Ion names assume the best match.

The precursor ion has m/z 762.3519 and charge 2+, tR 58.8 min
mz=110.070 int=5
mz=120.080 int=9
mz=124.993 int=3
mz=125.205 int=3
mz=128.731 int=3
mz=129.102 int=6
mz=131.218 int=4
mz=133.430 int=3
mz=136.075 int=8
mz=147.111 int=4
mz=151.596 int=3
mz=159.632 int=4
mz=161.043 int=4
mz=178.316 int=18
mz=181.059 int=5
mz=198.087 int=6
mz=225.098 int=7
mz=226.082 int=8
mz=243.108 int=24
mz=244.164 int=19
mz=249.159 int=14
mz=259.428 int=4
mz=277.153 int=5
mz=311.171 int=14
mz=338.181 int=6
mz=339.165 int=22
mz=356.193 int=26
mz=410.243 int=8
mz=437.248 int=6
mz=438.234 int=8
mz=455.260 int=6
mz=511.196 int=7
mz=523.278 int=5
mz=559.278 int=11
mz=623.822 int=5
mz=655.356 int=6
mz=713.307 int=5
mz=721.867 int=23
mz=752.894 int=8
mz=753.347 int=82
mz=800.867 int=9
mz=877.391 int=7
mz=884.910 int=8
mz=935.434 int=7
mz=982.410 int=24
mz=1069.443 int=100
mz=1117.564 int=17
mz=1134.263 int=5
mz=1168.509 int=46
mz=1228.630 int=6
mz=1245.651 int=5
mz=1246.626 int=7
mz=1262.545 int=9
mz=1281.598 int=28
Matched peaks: 129.102 is y1-18, 147.111 is y1, 225.098 is b2-18, 226.082 is b2-17, 243.108 is b2, 244.164 is y2, 338.181 is b3-18, 339.165 is b3-17, 356.193 is b3, 437.248 is b4-18, 438.234 is b4-17, 455.260 is b4, 511.196 is int(PGC[Nethylmaleimide]GA), 753.347 is prec-18(2+), 982.410 is y8, 1069.443 is y9, 1168.509 is y10, 1281.598 is y11
Possible sequences:
* QNLVSC[Nethylmaleimide]PGC[Nethylmaleimide]GAPK (0.99)
Modified residues: N-ethylmaleimide on C6 and N-ethylmaleimide on C9
Chemical formula: C64H102N18O21S2
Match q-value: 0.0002
Precursor neutral mass: 1522.689 Da
Stretches of unproven order: Q1-N2, C6-A11

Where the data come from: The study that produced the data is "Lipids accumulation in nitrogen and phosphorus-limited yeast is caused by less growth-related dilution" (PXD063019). Organisms in this study: Yarrowia lipolytica and Rhodotorula toruloides. Experimental condition: strain: IFO0880; material: cells; method: label-free data-dependent acquisition, Orbitrap Fusion Lumos. The protease here was trypsin. Fragment ions were generated by HCD.